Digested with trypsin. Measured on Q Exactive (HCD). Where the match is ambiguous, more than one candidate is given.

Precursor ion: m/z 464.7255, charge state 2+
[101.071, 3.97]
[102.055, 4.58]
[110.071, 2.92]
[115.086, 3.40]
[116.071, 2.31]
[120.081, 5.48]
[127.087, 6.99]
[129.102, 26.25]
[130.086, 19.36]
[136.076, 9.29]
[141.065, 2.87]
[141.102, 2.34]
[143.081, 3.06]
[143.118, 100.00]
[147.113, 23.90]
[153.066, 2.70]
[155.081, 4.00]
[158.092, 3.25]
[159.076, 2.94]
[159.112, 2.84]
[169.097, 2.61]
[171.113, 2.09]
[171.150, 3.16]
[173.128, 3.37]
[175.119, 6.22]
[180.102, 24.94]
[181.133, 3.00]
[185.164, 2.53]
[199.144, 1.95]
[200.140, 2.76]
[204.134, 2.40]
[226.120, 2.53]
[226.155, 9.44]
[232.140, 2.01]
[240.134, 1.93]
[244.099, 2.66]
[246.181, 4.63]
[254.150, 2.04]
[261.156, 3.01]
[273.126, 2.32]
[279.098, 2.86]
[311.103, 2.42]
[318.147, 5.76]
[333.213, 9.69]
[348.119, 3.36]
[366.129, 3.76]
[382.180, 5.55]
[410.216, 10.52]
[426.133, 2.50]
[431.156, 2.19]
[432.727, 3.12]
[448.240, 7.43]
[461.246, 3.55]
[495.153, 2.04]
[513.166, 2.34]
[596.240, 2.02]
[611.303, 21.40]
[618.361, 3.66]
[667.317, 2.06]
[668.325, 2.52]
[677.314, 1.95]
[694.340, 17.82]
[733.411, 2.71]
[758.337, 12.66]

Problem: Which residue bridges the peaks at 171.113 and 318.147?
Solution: Observed 147.034, residue mass 147.035, matched to methionine (M) with oxidation.

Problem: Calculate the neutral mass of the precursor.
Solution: Using (m/z − 1.00728) × 2, the mass is 927.436 Da.

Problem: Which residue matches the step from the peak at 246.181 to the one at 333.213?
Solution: The spacing comes out at 87.032. That corresponds to serine (S), residue mass 87.032.

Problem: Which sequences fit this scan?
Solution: [Carbamidomethyl]-LM[Oxidation]YDSVK
Confidence: fairly high

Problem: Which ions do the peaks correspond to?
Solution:
143.12: a1
129.10: y1-18
147.11: y1
611.30: y5
130.09: y1-17
694.34: y6-64
758.34: y6
333.21: y3
136.08: imm Y
448.24: y4
318.15: b2
246.18: y2
366.13: internal YDS
348.12: internal YDS-18
432.73: precursor-64^2
279.10: internal YD
426.13: internal M[Oxidation]YD
311.10: internal M[Oxidation]Y
513.17: internal M[Oxidation]YDS
171.11: b1
254.15: b2-64
596.24: b4

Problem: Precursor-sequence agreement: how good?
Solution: The theoretical m/z is 464.7259, which gives an error of -0.8 ppm.

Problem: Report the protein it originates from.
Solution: Uncharacterized protein (D9Q98_005240, A0A9D4YWX8), residues 89 to 95.

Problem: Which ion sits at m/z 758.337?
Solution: Ion: y6. m/z: 758.337. Corresponds to the last 6 residues (MYDSVK), charge 1+.

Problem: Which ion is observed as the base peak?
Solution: Identity of m/z 143.118: a1 - the first residue (L), charge 1+, minus CO.